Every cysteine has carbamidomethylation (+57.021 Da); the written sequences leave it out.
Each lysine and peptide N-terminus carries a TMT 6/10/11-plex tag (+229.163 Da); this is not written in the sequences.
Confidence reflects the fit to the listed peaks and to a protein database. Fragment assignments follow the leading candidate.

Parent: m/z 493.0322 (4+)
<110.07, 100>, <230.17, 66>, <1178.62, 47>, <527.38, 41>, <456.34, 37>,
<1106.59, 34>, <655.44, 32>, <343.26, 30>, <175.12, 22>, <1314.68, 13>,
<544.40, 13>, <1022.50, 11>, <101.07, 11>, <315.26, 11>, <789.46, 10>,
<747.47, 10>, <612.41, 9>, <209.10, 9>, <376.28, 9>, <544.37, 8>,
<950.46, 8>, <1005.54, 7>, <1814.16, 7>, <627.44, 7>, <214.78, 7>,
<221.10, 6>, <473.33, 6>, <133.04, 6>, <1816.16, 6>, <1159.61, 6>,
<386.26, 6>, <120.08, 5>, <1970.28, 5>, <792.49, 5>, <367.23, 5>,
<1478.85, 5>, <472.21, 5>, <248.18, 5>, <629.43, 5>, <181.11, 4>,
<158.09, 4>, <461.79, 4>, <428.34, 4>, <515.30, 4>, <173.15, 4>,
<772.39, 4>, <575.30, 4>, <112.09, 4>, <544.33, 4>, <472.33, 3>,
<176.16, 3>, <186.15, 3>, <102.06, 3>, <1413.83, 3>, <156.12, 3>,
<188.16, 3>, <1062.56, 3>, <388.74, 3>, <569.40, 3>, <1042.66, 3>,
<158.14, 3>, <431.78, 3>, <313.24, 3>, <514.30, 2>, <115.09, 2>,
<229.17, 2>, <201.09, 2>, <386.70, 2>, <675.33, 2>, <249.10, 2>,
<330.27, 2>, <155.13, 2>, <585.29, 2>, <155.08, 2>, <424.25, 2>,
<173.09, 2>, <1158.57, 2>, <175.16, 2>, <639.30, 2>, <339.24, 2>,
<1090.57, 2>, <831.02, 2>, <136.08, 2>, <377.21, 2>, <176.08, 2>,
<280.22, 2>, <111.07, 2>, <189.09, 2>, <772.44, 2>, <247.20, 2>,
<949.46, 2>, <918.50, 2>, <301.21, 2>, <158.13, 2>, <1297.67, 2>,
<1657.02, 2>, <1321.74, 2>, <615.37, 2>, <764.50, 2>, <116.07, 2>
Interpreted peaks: 101.07 [immonium Q]; 102.06 [immonium E]; 110.07 [immonium H]; 112.09 [immonium R-NH3]; 133.04 [immonium C(cam)]; 155.08 [int. AT-H2O]; 158.09 [y1-NH3+]; 173.09 [int. AT]; 175.12 [y1+]; 181.11 [int. HA-CO]; 189.09 [int. TS]; 209.10 [int. HA]; 230.17 [cleaved tag]; 315.26 [a1+]; 343.26 [b1+]; 428.34 [a2+]; 456.34 [b2+]; 527.38 [b3+]; 612.41 [y3-NH3+]; 627.44 [a4+]; 629.43 [y3+]; 655.44 [b4+]; 764.50 [a5+]; 772.44 [y4-NH3+]; 789.46 [y4+]; 792.49 [b5+]; 918.50 [y5+]; 1005.54 [y6+]; 1106.59 [y7+]; 1159.61 [y8-H2O+]; 1297.67 [y9-NH3+]; 1314.68 [y9+]
Putative IDs: {"LLAQHATSECPKR": "very strong, 99%"}
Modifications: only the fixed ones
Monoisotopic mass: 1968.0981 Da
Explained intensity: 62%
Backbone bonds with an ion: 11 of 12
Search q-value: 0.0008
Organism: Homo sapiens
Observed mass: 1968.100 Da
Residues whose order the peaks leave open: P11-K12

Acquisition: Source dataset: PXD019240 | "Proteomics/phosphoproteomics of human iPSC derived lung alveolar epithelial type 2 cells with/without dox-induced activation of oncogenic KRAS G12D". The sample analysed here came from Homo sapiens. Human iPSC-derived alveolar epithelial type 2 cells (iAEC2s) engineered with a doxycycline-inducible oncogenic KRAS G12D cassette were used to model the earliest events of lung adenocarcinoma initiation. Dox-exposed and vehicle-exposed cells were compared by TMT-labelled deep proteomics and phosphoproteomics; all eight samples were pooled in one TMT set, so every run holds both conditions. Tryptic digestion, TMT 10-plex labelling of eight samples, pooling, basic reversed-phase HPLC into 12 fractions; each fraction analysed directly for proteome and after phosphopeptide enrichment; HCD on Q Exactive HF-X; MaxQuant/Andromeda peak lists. Recorded for this sample: strain: iPSC line with NKX2-1 GFP and SFTPC tdTomato reporters; material: iPSC-derived alveolar epithelial type 2 cells; genotype: doxycycline-inducible KRAS G12D in AAVS1; extract: whole proteome; tmt mix: doxycycline vs vehicle. Cleaved with trypsin. MS/MS acquired on Q Exactive HF-X. Note that fragments of known charge are reported as if singly charged.